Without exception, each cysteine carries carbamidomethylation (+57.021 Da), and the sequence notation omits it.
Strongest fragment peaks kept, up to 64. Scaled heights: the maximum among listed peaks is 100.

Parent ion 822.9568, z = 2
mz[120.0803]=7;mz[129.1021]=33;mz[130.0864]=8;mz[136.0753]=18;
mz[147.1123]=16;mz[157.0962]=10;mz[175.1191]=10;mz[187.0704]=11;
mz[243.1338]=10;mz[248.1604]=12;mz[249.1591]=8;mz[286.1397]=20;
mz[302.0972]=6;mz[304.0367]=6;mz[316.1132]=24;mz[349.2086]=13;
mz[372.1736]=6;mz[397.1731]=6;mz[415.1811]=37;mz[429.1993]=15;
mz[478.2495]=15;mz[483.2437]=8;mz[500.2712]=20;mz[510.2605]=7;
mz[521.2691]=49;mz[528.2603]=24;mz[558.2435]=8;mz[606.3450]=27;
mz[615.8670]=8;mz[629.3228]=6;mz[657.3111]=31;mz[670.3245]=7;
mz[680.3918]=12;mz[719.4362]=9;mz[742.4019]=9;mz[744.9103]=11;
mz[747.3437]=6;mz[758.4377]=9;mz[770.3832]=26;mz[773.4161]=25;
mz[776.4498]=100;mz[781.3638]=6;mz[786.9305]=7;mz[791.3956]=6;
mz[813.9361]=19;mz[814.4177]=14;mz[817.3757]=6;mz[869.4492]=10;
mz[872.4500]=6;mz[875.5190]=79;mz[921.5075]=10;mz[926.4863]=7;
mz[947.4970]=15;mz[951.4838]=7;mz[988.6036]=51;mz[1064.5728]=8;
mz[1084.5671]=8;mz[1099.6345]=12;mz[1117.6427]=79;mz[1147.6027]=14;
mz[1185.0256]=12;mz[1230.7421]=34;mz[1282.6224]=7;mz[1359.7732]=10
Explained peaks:
m/z 129.10: a2
m/z 130.09: y1-NH3
m/z 147.11: y1
m/z 157.10: b2
m/z 187.07: int GE
m/z 243.13: int EI
m/z 248.16: y2
m/z 286.14: b3
m/z 316.11: int GEE
m/z 349.21: y3
m/z 372.17: int EEI
m/z 397.17: b4-H2O
m/z 415.18: b4
m/z 429.20: int GEEI
m/z 478.25: y4
m/z 500.27: a5
m/z 510.26: b5-H2O
m/z 528.26: b5
m/z 606.35: y5
m/z 615.87: y11²⁺
m/z 657.31: b6
m/z 680.39: y12²⁺
m/z 719.44: y6
m/z 742.40: a7
m/z 744.91: y13²⁺
m/z 758.44: y7-H2O
m/z 770.38: b7
m/z 773.42: y14²⁺
m/z 776.45: y7
m/z 869.45: b8
m/z 875.52: y8
m/z 926.49: b9
m/z 988.60: y9
m/z 1099.63: y10-H2O
m/z 1117.64: y10
m/z 1230.74: y11
m/z 1359.77: y12
Putative peptide: VGEEIEIVGIKETTK
Estimated confidence: 99%
Modifications: none; Monoisotopic mass: 1643.8982 Da; Bond coverage: 14 of 14; Source protein: Elongation factor Tu (tuf, A0A9E4JWK0); Location: 241-255; Measured neutral mass: 1643.899 Da

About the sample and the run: Recorded for this sample: organism: Loripes orbiculatus with symbionts (Candidatus Thiodiazotropha taylori, Shewanella sp.); material: gill tissue; setting: intertidal seagrass sediment. The sample was digested using trypsin. Measured on Q Exactive HF (HCD).